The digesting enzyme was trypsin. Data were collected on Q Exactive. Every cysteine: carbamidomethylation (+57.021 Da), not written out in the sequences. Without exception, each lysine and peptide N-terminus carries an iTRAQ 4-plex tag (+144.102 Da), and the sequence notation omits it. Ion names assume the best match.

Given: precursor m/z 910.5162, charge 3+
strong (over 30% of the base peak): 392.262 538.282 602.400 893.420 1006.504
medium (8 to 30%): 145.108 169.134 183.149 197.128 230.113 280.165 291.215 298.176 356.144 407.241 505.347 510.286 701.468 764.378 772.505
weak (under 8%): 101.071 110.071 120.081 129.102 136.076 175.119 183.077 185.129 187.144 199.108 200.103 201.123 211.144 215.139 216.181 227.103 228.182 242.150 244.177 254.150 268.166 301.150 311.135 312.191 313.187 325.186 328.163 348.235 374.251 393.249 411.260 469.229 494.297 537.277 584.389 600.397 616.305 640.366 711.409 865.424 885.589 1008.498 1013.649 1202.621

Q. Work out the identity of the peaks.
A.
- 291.215: y1 +K
- 392.262: y2 +T
- 505.347: y3 +L
- 602.400: y4 +P
- 701.468: y5 +V
- 772.505: y6 +A
- 885.589: y7 +L
- 1013.649: y8 +Q
- 244.177: b1 +V
- 407.241: b2 +Y
- 538.282: b3 +M
- 764.378: b5 +PE
- 893.420: b6 +E
- 1006.504: b7 +I
- 1202.621: b9 +PV
- 374.251: y2-H2O
- 584.389: y4-H2O
- 216.181: a1
- 510.286: a3
- 865.424: a6
- 169.134: int PV-CO
- 183.149: int IP-CO
- 185.129: int LA
- 187.144: int TL-CO
- 197.128: int PV
- 199.108: int PE-CO
- 200.103: int QA
- 201.123: int VT
- 211.144: int IP
- 215.139: int TL
- 227.103: int PE
- 230.113: int TQ
- 242.150: int QL
- 268.166: int AVP
- 280.165: int PVT-H2O
- 298.176: int PVT
- 301.150: int TQA
- 312.191: int PLT
- 313.187: int AQL
- 328.163: int QAQ
- 356.144: int PEE
- 411.260: int IPVT
- 469.229: int PEEI
- 640.366: int PVTLTQ
- 101.071: imm Q
- 136.076: imm Y
- 145.108: cleaved tag

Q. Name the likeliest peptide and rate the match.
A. VYMPEEIPVTLTQAQLAVPLTK
ID confidence: 99%

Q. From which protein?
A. IQ domain-containing protein N (Iqcn, A0A1D5RMD1), residues 603 to 624.

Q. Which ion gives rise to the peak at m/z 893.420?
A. What appears at m/z 893.420 is b6, namely the first 6 residues (VYMPEE), charge 1+.

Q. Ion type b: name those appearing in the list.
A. b1, b2, b3, b5, b6, b7 and b9.